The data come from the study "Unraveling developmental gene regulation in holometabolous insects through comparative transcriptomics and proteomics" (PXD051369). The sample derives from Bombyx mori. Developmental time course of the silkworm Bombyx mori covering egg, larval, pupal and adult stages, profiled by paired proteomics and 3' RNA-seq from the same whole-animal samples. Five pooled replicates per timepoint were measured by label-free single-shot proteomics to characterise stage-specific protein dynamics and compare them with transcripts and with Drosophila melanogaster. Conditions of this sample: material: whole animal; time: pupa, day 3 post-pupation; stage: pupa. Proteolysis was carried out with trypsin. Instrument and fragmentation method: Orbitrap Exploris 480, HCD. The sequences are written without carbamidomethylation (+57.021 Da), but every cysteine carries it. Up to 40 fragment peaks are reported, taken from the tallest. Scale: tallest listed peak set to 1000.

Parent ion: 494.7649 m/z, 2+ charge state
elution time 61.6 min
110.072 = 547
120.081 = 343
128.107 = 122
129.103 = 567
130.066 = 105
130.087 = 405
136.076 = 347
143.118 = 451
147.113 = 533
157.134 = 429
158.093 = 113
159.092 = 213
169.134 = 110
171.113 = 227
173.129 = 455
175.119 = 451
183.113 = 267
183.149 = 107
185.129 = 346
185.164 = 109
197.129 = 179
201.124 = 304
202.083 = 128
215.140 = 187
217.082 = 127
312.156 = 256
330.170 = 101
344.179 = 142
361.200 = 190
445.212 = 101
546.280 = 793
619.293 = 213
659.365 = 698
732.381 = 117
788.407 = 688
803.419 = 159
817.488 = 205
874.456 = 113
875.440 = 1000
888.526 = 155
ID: LSELGQWR
Assignment confidence: 0.99
Chemical formula: C44H69N13O13
Calculated monoisotopic mass: 987.5138 Da
Matched intensity: 52%
Bonds covered: 6 of 7
Protein: RRM domain-containing protein (A0A8R2ANX3)
Taxon: Bombyx mori
Order not fixed by the main ion series: G5-Q6
Fragment ions: 143.118 (internal LG-CO), 158.093 (y1-NH3), 159.092 (imm(W)), 171.113 (internal LG), 173.129 (a2), 175.119 (y1), 183.113 (b2-H2O), 201.124 (b2), 217.082 (internal SE), 312.156 (b3-H2O), 330.170 (b3), 361.200 (y2), 546.280 (y4), 659.365 (y5), 788.407 (y6), 875.440 (y7)